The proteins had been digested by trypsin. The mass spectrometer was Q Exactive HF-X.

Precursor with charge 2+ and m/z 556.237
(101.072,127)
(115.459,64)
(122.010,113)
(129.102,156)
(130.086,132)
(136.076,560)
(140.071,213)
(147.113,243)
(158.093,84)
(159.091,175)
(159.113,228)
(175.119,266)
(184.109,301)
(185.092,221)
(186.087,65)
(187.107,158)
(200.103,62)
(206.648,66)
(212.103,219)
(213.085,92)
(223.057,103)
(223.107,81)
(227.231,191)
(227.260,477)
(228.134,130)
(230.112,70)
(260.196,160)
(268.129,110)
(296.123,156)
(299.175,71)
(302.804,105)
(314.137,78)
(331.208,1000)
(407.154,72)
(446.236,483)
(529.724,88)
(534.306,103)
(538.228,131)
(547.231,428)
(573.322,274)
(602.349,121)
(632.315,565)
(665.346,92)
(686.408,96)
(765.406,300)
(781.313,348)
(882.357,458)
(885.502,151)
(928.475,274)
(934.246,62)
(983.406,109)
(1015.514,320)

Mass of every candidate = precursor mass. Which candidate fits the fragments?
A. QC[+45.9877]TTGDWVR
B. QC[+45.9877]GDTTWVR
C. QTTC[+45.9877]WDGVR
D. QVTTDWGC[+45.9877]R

C, peptide QTTC[+45.9877]WDGVR.

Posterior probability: 0.99
Peak labels:
a1	101.07
y1-NH3	158.09
immonium W	159.09
y1	175.12
b2-H2O	212.10
b2-NH3	213.09
b2	230.11
b3-NH3	314.14
y3	331.21
y4	446.24
parent-H2O(2+)	547.23
y5	632.32
y6	781.31
y7	882.36
y8	983.41